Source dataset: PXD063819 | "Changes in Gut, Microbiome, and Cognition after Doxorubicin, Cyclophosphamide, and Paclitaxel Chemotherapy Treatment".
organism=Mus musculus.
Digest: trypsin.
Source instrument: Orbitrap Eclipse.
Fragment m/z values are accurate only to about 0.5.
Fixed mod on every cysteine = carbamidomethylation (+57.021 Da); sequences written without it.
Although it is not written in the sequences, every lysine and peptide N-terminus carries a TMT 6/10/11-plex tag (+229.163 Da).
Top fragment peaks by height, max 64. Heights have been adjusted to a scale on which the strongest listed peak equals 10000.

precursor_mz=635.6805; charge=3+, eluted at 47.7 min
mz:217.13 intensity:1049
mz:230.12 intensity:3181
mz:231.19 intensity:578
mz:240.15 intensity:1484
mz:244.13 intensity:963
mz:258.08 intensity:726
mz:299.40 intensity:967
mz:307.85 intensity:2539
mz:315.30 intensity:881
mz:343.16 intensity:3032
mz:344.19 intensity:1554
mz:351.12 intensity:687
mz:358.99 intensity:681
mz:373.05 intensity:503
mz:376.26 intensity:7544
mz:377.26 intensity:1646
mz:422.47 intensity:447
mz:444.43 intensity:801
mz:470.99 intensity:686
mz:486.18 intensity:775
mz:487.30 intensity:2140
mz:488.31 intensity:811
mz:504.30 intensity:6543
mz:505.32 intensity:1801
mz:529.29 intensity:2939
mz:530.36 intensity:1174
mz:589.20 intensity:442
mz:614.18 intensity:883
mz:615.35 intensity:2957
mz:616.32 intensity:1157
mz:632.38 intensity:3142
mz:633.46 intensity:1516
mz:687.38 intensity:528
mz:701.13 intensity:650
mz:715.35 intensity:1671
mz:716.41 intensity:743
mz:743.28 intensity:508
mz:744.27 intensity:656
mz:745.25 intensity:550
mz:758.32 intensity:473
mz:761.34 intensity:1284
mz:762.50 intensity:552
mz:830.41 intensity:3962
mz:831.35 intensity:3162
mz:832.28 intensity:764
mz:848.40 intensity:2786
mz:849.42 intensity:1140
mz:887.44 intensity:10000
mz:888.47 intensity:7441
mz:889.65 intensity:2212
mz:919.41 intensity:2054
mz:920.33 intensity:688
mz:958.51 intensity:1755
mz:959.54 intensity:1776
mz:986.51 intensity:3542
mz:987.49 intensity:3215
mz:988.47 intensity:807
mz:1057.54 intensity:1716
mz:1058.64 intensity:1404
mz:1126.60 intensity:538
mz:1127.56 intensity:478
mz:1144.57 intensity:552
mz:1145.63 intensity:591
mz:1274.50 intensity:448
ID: LWWDGVASEQQK, probability 99%
Modified residues: only the fixed ones; Precursor error: -0.1 ppm; Intensity explained: 61%; Cleavages seen: 10 of 11; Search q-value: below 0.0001; Taxon: Mus musculus; Measured neutral mass: 1904.020 Da
Assigned peaks:
mz:217.13 intensity:1049 assignment:n/a
mz:230.12 intensity:3181 assignment:n/a
mz:231.19 intensity:578 assignment:n/a
mz:240.15 intensity:1484 assignment:n/a
mz:244.13 intensity:963 assignment:n/a
mz:258.08 intensity:726 assignment:n/a
mz:299.40 intensity:967 assignment:n/a
mz:307.85 intensity:2539 assignment:n/a
mz:315.30 intensity:881 assignment:a1
mz:343.16 intensity:3032 assignment:b1
mz:344.19 intensity:1554 assignment:n/a
mz:351.12 intensity:687 assignment:n/a
mz:358.99 intensity:681 assignment:n/a
mz:373.05 intensity:503 assignment:n/a
mz:376.26 intensity:7544 assignment:y1
mz:377.26 intensity:1646 assignment:y1 isotope
mz:422.47 intensity:447 assignment:n/a
mz:444.43 intensity:801 assignment:b5++
mz:470.99 intensity:686 assignment:n/a
mz:486.18 intensity:775 assignment:n/a
mz:487.30 intensity:2140 assignment:y2-NH3
mz:488.31 intensity:811 assignment:y2-NH3 isotope
mz:504.30 intensity:6543 assignment:y2
mz:505.32 intensity:1801 assignment:y2 isotope
mz:529.29 intensity:2939 assignment:b2 or b7++
mz:530.36 intensity:1174 assignment:n/a
mz:589.20 intensity:442 assignment:n/a
mz:614.18 intensity:883 assignment:n/a
mz:615.35 intensity:2957 assignment:y3-NH3
mz:616.32 intensity:1157 assignment:y3-NH3 isotope
mz:632.38 intensity:3142 assignment:y3
mz:633.46 intensity:1516 assignment:y3 isotope
mz:687.38 intensity:528 assignment:a3
mz:701.13 intensity:650 assignment:n/a
mz:715.35 intensity:1671 assignment:b3
mz:716.41 intensity:743 assignment:b3 isotope
mz:743.28 intensity:508 assignment:n/a
mz:744.27 intensity:656 assignment:n/a
mz:745.25 intensity:550 assignment:n/a
mz:758.32 intensity:473 assignment:n/a
mz:761.34 intensity:1284 assignment:y4
mz:762.50 intensity:552 assignment:y4 isotope
mz:830.41 intensity:3962 assignment:b4
mz:831.35 intensity:3162 assignment:n/a
mz:832.28 intensity:764 assignment:n/a
mz:848.40 intensity:2786 assignment:y5
mz:849.42 intensity:1140 assignment:y5 isotope
mz:887.44 intensity:10000 assignment:b5
mz:888.47 intensity:7441 assignment:n/a
mz:889.65 intensity:2212 assignment:n/a
mz:919.41 intensity:2054 assignment:y6
mz:920.33 intensity:688 assignment:y6 isotope
mz:958.51 intensity:1755 assignment:n/a
mz:959.54 intensity:1776 assignment:n/a
mz:986.51 intensity:3542 assignment:b6
mz:987.49 intensity:3215 assignment:n/a
mz:988.47 intensity:807 assignment:n/a
mz:1057.54 intensity:1716 assignment:b7
mz:1058.64 intensity:1404 assignment:b7 isotope
mz:1126.60 intensity:538 assignment:b8-H2O
mz:1127.56 intensity:478 assignment:b8-H2O isotope
mz:1144.57 intensity:552 assignment:b8
mz:1145.63 intensity:591 assignment:n/a
mz:1274.50 intensity:448 assignment:n/a